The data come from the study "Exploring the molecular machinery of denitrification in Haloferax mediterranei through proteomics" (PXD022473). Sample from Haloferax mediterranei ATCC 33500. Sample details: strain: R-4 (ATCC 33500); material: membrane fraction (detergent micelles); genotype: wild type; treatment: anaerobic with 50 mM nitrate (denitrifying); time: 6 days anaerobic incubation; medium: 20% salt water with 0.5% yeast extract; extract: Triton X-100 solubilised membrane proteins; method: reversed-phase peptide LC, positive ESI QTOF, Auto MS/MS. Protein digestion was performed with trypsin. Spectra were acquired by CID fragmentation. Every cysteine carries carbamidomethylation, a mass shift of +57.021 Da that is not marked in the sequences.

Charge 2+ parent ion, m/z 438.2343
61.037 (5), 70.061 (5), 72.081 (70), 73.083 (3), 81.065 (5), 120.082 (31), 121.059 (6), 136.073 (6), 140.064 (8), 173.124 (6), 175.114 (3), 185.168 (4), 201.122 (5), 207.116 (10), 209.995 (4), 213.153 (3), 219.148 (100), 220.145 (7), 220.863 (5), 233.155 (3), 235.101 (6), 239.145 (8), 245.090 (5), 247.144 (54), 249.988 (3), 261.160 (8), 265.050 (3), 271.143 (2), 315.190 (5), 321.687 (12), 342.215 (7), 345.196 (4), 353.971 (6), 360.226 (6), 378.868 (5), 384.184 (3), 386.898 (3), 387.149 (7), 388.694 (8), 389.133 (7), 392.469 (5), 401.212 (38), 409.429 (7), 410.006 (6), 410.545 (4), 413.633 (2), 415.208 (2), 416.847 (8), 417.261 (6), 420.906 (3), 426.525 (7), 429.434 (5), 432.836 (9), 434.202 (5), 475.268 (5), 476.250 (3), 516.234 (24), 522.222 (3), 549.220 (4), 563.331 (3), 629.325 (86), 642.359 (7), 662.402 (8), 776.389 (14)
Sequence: VFLDPER (highly likely)
Mods: none
Calculated monoisotopic mass: 874.4549 Da
Explained intensity: 63%
Bonds covered: 4 of 6
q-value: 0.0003
Precursor neutral mass: 874.454 Da
Peaks accounted for:
61.037 5 unassigned
70.061 5 unassigned
72.081 70 Imm-V
73.083 3 Imm-V M+1
81.065 5 unassigned
120.082 31 Imm-F
121.059 6 unassigned
136.073 6 unassigned
140.064 8 unassigned
173.124 6 unassigned
175.114 3 unassigned
185.168 4 unassigned
201.122 5 unassigned
207.116 10 unassigned
209.995 4 unassigned
213.153 3 unassigned
219.148 100 a2
220.145 7 unassigned
220.863 5 unassigned
233.155 3 unassigned
235.101 6 unassigned
239.145 8 unassigned
245.090 5 unassigned
247.144 54 b2
249.988 3 unassigned
261.160 8 FL internal
265.050 3 unassigned
271.143 2 unassigned
315.190 5 unassigned
321.687 12 unassigned
342.215 7 b3-H2O
345.196 4 unassigned
353.971 6 unassigned
360.226 6 b3
378.868 5 unassigned
384.184 3 y3-NH3
386.898 3 unassigned
387.149 7 unassigned
388.694 8 y6++
389.133 7 unassigned
392.469 5 unassigned
401.212 38 y3
409.429 7 unassigned
410.006 6 unassigned
410.545 4 unassigned
413.633 2 unassigned
415.208 2 unassigned
416.847 8 unassigned
417.261 6 unassigned
420.906 3 unassigned
426.525 7 unassigned
429.434 5 unassigned
432.836 9 unassigned
434.202 5 unassigned
475.268 5 unassigned
476.250 3 unassigned
516.234 24 y4
522.222 3 unassigned
549.220 4 unassigned
563.331 3 unassigned
629.325 86 y5
642.359 7 unassigned
662.402 8 unassigned
776.389 14 y6